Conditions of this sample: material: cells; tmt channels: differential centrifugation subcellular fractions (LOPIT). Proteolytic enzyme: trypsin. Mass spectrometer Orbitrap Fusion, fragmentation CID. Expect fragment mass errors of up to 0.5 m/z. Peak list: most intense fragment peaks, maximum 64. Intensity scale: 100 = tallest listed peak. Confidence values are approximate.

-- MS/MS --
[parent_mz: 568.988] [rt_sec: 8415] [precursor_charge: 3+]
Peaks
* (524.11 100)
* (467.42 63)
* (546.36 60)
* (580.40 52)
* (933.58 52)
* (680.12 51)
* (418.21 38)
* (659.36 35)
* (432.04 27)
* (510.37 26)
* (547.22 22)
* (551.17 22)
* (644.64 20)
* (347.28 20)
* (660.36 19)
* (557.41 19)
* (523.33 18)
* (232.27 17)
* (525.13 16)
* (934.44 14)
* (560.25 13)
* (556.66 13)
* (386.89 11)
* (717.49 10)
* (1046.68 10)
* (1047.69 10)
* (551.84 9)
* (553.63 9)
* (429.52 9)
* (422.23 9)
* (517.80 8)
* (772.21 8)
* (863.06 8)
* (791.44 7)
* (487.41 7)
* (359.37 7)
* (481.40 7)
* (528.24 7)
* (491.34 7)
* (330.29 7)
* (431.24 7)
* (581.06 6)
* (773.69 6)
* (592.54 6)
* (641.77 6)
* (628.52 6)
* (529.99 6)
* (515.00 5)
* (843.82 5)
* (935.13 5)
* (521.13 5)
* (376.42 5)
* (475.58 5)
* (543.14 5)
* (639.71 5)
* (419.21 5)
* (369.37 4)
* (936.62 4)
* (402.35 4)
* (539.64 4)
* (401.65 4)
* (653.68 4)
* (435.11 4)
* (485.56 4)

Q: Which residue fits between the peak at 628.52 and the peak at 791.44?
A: The step is 162.92; tyrosine (Y) has residue mass 163.06 and matches it.

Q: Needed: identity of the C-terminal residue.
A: R, that is, arginine.

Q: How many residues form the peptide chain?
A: It contains 14 residues.

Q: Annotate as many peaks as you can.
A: 232.27 -> y2 +GR | 347.28 -> y3 +D | 418.21 -> y4 +A | 546.36 -> y5 +Q | 659.36 -> y6 +L | 386.89 -> y7++ +I | 422.23 -> y8++ +A | 628.52 -> b4 | 791.44 -> b5 +Y | 432.04 -> b6++ +A | 933.58 -> b7 +A | 467.42 -> b7++ | 1046.68 -> b8 +I | 524.11 -> b8++ | 580.40 -> b9++ +L | 680.12 -> b11++ +QA | 528.24 -> y5-H2O | 515.00 -> b8-H2O++ | 644.64 -> b10++ or y12-H2O++ | 419.21 -> y4 isotope | 547.22 -> y5 isotope | 660.36 -> y6 isotope | 934.44 -> b7 isotope

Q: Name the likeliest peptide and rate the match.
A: (+229.16)-GLLDYAAILQADGR (0.99)

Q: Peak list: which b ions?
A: b4, b5, b6, b7, b8, b9 and b11.

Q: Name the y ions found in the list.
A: y2, y3, y4, y5, y6, y7 and y8.